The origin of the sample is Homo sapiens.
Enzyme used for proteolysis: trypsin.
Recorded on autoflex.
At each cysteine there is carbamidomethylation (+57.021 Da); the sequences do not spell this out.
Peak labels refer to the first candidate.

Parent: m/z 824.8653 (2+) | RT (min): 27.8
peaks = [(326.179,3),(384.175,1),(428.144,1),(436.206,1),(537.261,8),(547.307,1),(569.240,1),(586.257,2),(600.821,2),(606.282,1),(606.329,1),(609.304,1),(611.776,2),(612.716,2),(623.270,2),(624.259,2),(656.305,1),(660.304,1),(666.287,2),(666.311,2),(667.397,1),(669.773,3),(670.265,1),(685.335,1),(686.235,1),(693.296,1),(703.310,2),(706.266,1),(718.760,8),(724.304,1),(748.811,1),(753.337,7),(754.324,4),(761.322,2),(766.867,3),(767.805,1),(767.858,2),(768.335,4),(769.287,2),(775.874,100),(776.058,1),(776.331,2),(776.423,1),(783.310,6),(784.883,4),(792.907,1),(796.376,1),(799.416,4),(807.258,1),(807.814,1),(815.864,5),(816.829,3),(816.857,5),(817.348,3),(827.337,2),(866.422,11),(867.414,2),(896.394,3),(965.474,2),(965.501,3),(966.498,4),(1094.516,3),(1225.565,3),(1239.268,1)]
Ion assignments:
* 537.26 = y5
* 666.31 = y6
* 753.34 = y7
* 866.42 = y8
* 965.50 = y9
* 1094.52 = y10
* 1225.57 = y11
* 783.31 = b7
* 896.39 = b8
* 326.18 = b4-H3PO4
* 586.26 = b6-H3PO4
* 685.34 = b7-H3PO4
* 775.87 = precursor-H3PO4 2+
* 815.86 = precursor-H2O 2+
* 966.50 = y9 M+1
Proposed sequence: KAGS[Phospho]MEVLSETSSSR
Confidence: almost certain
Mods: phosphorylation on S4 | Calculated monoisotopic mass: 1647.7175 Da | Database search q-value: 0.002 | Protein: Inositol hexakisphosphate and diphosphoinositol-pentakisphosphate kinase 1 (PPIP5K1, Q6PFW1) | Neutral mass: 1647.716 Da